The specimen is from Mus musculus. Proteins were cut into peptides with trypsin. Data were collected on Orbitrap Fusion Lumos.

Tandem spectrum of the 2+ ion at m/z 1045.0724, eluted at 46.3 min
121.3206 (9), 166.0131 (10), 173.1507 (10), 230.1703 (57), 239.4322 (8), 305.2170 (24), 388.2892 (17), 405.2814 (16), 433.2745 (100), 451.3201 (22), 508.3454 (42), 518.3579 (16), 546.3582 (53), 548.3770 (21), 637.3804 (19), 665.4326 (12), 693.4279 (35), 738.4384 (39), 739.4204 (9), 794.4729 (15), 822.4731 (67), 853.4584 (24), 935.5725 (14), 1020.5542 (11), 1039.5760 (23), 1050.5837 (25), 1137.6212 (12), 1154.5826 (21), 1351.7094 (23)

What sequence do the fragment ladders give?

The precursor sits at m/z 1045.0724 with charge 2+, so the neutral mass is 2088.130 Da.

y series, read from the C-terminus, beginning at water plus a proton (19.018):
y1 451.3201: +432.3023 = K(+304.21)
y2 508.3454: +57.0253 = G
y3 637.3804: +129.0350 = E
y4 738.4384: +101.0580 = T
y5 853.4584: +115.0200 = D
y7 1039.5760: +186.1176 = possibly S + V (order not shown)
From the final y ion to the full peptide (MH+): 1049.56 = a gap (residues unknown)

We read the b series from the N-terminus, starting from a proton (1.007):
b1 433.2745: +432.2672 = Q with the terminal +304.21
b2 546.3582: +113.0837 = L/I
b3 693.4279: +147.0697 = F
b4 822.4731: +129.0452 = E
b6 1050.5837: +228.1106 = possibly D + L/I, or E + V, or M + P (order not shown)
b7 1137.6212: +87.0375 = S
b9 1351.7094: +214.0882 = possibly D + V (order not shown)

Across the two ladders, b 1137.6212 to the complement of y 853.4584: 99.07 = V

Together the steps give [TMTpro]-QLFE<gap 228.1106>SVDTEGK[TMTpro], with each open stretch written as its mass. L is written for L/I.

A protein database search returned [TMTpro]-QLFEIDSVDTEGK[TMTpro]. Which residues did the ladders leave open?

228.1106: ID, 228.111 by calculation
The peptide's calculated mass is 2088.124 Da.

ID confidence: 99%
Assignments: 433.27 is b1, 822.47 is b4, 546.36 is b2, 508.35 is y2, 738.44 is y4, 693.43 is b3, 1050.58 is b6, 853.46 is y5, 305.22 is cleaved tag, 1039.58 is y7, 1351.71 is b9, 451.32 is y1, 1154.58 is y8, 637.38 is y3, 518.36 is a2, 405.28 is a1, 794.47 is a4, 1137.62 is b7, 665.43 is a3